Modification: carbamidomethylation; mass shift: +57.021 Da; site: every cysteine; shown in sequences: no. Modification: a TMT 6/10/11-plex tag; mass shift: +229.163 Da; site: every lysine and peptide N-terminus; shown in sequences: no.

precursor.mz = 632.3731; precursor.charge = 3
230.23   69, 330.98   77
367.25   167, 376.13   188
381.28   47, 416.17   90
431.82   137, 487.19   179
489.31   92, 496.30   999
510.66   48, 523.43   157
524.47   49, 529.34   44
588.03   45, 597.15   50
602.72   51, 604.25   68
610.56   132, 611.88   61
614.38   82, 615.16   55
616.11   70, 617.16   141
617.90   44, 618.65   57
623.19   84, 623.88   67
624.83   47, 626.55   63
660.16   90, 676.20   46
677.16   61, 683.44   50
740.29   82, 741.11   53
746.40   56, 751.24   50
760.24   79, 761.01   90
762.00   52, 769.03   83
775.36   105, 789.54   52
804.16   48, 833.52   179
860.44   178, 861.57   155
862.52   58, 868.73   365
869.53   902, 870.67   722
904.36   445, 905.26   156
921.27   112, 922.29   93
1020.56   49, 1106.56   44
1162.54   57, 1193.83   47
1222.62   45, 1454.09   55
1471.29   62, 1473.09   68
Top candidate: GEIFLDEEKK (0.99)
Elemental formula: C78[13C]12H146N15[15N]3O25; Precursor error: -2.4 ppm; Explained intensity: 34%
Matched peaks:
y2^2: 367.25
y1: 376.13
b2: 416.17
y3^2: 431.82
y4^2: 496.30
b3: 529.34
y6^2: 610.56
p-H2O^3: 626.55
b4: 676.20
y8^2: 740.29
b9^2: 760.24
b5: 789.54
b6: 904.36
b6 isotope: 905.26
y5: 1106.56
b8: 1162.54

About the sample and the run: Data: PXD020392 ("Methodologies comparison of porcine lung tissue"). The sample originates from Sus scrofa domesticus. Sample details: material: lung tissue; tmt mix: control and hydrogen sulfide inhalation lung samples; fraction: fraction 4. The digesting enzyme was trypsin. Fragmentation by CID; spectra measured on Orbitrap Fusion Lumos. Expect fragment mass errors of up to 0.5 m/z.